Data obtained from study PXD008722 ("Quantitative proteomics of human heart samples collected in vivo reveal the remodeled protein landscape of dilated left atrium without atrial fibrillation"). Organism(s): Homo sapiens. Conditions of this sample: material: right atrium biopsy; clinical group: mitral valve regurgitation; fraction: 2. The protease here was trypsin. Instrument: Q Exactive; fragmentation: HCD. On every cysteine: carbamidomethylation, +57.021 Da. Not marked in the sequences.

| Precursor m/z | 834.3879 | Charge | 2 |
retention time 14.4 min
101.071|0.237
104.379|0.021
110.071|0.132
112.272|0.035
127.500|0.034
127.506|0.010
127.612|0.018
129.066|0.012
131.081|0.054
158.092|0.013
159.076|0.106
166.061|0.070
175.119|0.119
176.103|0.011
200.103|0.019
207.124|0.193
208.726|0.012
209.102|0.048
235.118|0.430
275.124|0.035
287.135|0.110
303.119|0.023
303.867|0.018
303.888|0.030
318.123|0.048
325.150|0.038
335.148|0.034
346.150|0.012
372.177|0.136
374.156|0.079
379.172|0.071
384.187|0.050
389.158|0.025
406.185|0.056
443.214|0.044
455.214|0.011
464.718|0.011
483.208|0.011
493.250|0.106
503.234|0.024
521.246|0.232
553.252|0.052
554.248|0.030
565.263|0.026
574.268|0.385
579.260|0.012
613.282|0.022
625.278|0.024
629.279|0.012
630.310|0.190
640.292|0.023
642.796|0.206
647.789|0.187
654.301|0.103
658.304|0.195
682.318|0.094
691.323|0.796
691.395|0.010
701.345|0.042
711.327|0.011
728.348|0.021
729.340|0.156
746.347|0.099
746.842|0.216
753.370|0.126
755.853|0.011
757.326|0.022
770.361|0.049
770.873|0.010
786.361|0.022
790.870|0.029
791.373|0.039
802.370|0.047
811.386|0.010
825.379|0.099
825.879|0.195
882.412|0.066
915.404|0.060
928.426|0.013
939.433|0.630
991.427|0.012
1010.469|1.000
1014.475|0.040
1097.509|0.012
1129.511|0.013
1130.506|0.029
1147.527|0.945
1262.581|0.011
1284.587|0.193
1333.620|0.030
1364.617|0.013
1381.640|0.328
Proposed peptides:
1) SAQPHHAGEVTFACR, 99%
Mods: only the fixed ones
Elemental formula: C70H106N24O22S
Calculated monoisotopic mass: 1666.7634 Da
Share of listed intensity explained: 90%
Bond coverage: 14 of 14
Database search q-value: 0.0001
Protein: Obscurin (OBSCN, Q5VST9)
Residues: 4495-4509
Measured neutral mass: 1666.761 Da
Stretches of unproven order: none
Fragment ions: 175.12: y1+, 335.15: y2+, 406.19: y3+, 553.25: y4+, 654.30: y5+, 753.37: y6+, 882.41: y7+, 939.43: y8+, 1010.47: y9+, 1147.53: y10+, 574.27: y10++, 1284.59: y11+, 642.80: y11++, 1381.64: y12+, 691.32: y12++, 790.87: y14++, 159.08: b2+, 287.14: b3+, 384.19: b4+, 521.25: b5+, 658.30: b6+, 729.34: b7+, 786.36: b8+, 915.40: b9+, 1014.48: b10+, 1262.58: b12+, 1333.62: b13+, 158.09: y1-NH3+, 318.12: y2-NH3+, 389.16: y3-NH3+, 1129.51: y10-H2O+, 1130.51: y10-NH3+, 565.26: y10-H2O++, 1364.62: y12-NH3+, 682.32: y12-H2O++, 746.35: y13-H2O++, 746.84: y13-NH3++, 503.23: b5-H2O+, 640.29: b6-H2O+, 711.33: b7-H2O+, 1097.51: b11-H2O+, 131.08: a2+, 493.25: a5+, 630.31: a6+, 701.35: a7+, 825.38: p-H2O++, 825.88: p-NH3++, 129.07: int. AG, 200.10: int. AQ, 207.12: int. PH-CO, 209.10: int. HA, 235.12: int. PH, 275.12: int. HH, 372.18: int. PHH, 443.21: int. PHHA, 629.28: int. PHHAGE, 101.07: imm(Q), 110.07: imm(H), 791.37: y14++ isotope